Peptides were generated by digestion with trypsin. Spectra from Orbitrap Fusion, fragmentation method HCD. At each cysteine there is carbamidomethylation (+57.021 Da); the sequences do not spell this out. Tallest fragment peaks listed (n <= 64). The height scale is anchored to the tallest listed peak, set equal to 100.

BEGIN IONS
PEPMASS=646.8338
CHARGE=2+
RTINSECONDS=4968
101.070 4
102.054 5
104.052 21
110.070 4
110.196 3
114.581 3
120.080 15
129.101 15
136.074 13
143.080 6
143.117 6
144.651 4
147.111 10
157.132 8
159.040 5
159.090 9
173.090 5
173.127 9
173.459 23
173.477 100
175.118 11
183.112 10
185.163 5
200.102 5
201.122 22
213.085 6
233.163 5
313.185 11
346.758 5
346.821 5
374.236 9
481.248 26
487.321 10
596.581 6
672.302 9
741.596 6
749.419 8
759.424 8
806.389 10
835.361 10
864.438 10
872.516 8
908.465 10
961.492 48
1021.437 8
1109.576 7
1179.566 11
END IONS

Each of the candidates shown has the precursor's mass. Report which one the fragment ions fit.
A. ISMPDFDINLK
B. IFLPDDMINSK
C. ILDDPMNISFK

A, ISMPDFDINLK. For the b and y ions, the match counts are 9 for A, 2 for B and 2 for C.

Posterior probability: 0.99
Explained peaks:
104.052  immonium M
120.080  immonium F
129.101  y1-H2O
147.111  y1
173.127  a2
183.112  b2-H2O
201.122  b2
374.236  y3
481.248  y8++
487.321  y4
749.419  y6
864.438  y7
961.492  y8
1179.566  y10